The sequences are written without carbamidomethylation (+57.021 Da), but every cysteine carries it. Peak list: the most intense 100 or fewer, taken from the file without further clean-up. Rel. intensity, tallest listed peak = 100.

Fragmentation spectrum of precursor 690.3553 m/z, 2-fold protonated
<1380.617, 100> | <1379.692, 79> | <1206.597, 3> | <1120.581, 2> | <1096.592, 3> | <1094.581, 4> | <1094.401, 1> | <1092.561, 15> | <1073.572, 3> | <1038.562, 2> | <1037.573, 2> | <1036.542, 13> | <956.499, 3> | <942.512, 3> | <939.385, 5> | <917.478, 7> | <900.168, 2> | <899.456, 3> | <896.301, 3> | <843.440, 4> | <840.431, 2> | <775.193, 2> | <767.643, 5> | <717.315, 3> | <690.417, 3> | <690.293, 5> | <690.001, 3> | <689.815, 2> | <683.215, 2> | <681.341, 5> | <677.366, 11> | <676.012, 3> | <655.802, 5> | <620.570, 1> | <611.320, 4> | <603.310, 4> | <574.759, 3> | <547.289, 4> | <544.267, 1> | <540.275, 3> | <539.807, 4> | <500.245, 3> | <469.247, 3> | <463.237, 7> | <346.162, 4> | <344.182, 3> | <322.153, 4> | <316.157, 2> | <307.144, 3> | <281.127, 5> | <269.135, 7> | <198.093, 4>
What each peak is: y2 +CK at 307.144 | y4 +GV at 463.237 | y5 +K[hydroxyisobutyryl] at 677.366 | y6 +Y at 840.431 | y8 +PV at 1036.542 | y9²⁺ +G at 547.289 | y10²⁺ +Q at 611.320 | b6 at 540.275 | b8 +YK[hydroxyisobutyryl] at 917.478 | b10 +GV at 1073.572 | b8-H2O at 899.456 | b9-H2O at 956.499 | precursor-H2O²⁺ at 681.341
Peptide call: ASQGPVYK[hydroxyisobutyryl]GVCK 0.90
Calculated monoisotopic mass: 1378.6915 Da
Matched intensity: 18%
Protein: Calcium-regulated heat stable protein 1 (Carhsp1, Q9CR86)
Organism: Mus musculus
Measured neutral mass: 1378.696 Da
Order not shown by the fragments: A1-S2, P5-V6, G9-V10, C11-K12

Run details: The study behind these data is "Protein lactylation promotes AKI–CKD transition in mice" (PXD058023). Species of origin: Mus musculus. Protein digestion was performed with trypsin. Spectrometer: timsTOF Pro. Fragment peaks have been charge-reduced to 1+ wherever their charge could be determined.